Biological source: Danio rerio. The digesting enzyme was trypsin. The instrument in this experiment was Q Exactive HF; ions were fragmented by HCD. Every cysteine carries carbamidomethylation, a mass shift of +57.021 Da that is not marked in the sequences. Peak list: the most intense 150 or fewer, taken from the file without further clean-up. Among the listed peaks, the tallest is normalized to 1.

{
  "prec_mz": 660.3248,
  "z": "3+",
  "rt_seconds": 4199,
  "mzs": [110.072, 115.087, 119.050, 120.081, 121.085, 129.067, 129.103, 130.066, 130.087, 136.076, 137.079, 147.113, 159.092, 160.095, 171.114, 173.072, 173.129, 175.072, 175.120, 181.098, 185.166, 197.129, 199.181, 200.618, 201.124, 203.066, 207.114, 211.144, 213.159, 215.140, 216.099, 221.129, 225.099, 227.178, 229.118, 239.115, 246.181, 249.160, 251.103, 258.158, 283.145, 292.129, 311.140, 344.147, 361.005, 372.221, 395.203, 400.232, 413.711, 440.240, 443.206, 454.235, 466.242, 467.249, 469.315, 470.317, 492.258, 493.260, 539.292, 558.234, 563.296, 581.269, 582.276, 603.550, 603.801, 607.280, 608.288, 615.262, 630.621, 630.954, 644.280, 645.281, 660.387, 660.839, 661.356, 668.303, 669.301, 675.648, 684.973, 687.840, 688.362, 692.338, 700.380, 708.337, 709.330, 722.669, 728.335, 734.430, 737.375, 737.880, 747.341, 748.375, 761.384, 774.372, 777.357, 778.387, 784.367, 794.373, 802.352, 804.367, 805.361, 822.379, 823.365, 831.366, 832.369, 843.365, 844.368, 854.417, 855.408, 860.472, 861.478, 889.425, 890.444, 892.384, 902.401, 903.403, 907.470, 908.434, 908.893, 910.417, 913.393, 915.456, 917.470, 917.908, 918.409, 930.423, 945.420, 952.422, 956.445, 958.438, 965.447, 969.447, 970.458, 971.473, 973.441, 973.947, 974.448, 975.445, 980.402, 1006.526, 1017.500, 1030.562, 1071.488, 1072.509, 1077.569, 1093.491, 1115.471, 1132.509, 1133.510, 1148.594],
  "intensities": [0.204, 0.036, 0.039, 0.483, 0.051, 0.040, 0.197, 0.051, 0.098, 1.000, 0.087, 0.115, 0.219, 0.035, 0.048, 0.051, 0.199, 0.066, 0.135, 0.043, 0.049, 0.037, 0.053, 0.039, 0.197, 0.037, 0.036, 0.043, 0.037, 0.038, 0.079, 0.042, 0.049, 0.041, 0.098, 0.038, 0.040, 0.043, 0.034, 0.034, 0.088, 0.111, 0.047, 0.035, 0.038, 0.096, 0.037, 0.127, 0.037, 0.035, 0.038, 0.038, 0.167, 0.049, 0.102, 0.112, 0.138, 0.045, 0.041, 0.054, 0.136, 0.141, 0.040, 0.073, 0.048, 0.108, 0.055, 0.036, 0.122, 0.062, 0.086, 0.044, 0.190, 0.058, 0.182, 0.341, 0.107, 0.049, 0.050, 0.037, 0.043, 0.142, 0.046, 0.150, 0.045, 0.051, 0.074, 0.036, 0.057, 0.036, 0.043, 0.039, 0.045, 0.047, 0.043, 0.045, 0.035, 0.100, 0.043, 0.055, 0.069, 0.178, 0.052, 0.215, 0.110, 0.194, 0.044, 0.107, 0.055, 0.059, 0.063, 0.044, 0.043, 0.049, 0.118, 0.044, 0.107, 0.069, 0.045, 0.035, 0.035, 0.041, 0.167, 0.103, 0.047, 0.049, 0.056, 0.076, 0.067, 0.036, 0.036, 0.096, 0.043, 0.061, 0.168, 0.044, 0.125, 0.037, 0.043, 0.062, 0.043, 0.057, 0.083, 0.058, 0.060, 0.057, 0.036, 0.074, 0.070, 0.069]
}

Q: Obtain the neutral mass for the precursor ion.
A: That works out to 1977.953 Da: (m/z − 1.00728) × 3.

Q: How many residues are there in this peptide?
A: Length: 18 residues.

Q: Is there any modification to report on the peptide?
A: No, nothing to report.

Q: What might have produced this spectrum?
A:
1) TNEQIHALVAAYSDAYGR, 0.99

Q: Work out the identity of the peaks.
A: 110.07 [immonium H]; 136.08 [immonium Y]; 137.08 [immonium Y 13C]; 175.12 [y1]; 216.10 [b2]; 292.13 [AYG internal]; 395.20 [y3]; 454.24 [b8^2+]; 466.24 [y4]; 467.25 [y4 13C]; 539.29 [b10^2+]; 581.27 [y5]; 582.28 [y5 13C]; 668.30 [y6]; 669.30 [y6 13C]; 777.36 [b7-17]; 784.37 [b15-17^2+]; 794.37 [b7]; 831.37 [y7]; 832.37 [y7 13C]; 890.44 [b8-17]; 902.40 [y8]; 903.40 [y8 13C]; 907.47 [b8]; 973.44 [y9]; 974.45 [y9 13C]; 975.45 [y9 13C2]; 1006.53 [b9]; 1072.51 [y10]; 1077.57 [b10]

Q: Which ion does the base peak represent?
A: m/z 136.076 is identified as immonium Y, representing the immonium ion of tyrosine.